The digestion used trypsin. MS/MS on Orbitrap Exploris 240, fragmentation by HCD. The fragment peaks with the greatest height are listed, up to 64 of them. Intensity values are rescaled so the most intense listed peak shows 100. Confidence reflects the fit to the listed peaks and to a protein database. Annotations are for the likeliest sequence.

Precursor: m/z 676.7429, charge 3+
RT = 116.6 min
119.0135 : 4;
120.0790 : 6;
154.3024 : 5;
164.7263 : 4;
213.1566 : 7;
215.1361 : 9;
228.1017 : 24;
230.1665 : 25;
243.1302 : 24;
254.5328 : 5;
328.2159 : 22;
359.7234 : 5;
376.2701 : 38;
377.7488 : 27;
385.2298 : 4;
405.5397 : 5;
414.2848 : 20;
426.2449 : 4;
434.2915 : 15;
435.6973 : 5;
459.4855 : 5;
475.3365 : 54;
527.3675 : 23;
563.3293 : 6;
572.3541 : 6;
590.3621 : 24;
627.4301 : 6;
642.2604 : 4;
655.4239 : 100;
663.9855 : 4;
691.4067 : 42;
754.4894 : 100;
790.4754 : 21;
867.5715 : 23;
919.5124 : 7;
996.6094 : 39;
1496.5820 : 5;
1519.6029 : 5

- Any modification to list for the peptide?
  Yes. What should be reported: a TMT 6/10/11-plex tag on the N-terminus and a TMT 6/10/11-plex tag on K14.

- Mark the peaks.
  int VL = 213.1566; int LE-CO = 215.1361; whole tag = 230.1665; int LE = 243.1302; y1 = 376.2701; b2 = 414.2848; y2 = 475.3365; b3 = 527.3675; y3-H2O = 572.3541; y3 = 590.3621; a4 = 627.4301; b4 = 655.4239; y4 = 691.4067; b5 = 754.4894; y5 = 790.4754; b6 = 867.5715; y6 = 919.5124; b7 = 996.6094

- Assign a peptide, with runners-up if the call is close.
  [TMT6plex]-ALIQVLELEVTDVK[TMT6plex]
Confidence: 99%

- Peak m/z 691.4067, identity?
  m/z 691.4067 represents y4, namely the last 4 residues (TDVK), charge 1+.

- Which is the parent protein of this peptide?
  TELO2-interacting protein 1 homolog (Tti1, Q91V83), residues 431 to 444.

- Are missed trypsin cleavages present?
  There are none.

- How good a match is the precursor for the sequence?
  The error is -10.6 ppm, given a calculated m/z of 676.7501.